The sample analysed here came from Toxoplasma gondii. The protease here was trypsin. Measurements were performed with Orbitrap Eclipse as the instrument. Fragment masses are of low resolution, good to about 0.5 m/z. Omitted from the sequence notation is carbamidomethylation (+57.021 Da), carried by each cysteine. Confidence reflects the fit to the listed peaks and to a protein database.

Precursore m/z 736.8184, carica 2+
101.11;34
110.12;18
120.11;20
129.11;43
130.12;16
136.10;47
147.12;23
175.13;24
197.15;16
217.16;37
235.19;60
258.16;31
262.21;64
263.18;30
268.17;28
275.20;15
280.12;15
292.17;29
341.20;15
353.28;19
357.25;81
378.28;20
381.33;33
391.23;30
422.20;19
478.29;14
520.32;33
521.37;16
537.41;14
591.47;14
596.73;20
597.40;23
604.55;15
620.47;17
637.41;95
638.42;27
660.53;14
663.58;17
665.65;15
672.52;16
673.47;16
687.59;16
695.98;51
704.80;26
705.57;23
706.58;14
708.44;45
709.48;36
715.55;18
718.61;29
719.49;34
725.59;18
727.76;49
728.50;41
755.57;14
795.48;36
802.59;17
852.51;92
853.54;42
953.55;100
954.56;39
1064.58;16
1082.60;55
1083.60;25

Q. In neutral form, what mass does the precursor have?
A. From (m/z − 1.00728) × 2 we get 1471.622 Da.

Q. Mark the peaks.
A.
y1 +R 175.13
y2 +S 262.21
y5 +PYD 637.41
y6 +A 708.44
y7 +S 795.48
y8 +G 852.51
y9 +T 953.55
y10 +E 1082.60
b2 +DF 263.18
b3 +Q 391.23
b4 +E 520.32
y5-17 620.47
y10-18 1064.58
a2 235.19
parent-18^2 727.76
Imm-F 120.11
Imm-Y 136.10
y5 M+1 638.42
y8 M+1 853.54
y9 M+1 954.56
y10 M+1 1083.60

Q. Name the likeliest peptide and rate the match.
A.
  DFQETGSAPYDSR	99%

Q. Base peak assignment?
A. At m/z 953.55: y9, corresponding to the last 9 residues (TGSAPYDSR), charge 1+.

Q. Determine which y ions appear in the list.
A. y1, y2, y5, y6, y7, y8, y9 and y10.

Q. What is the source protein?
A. Pre-rRNA-processing protein PNO1, putative (TGME49_220490, S8FBU7), residues 25 to 37.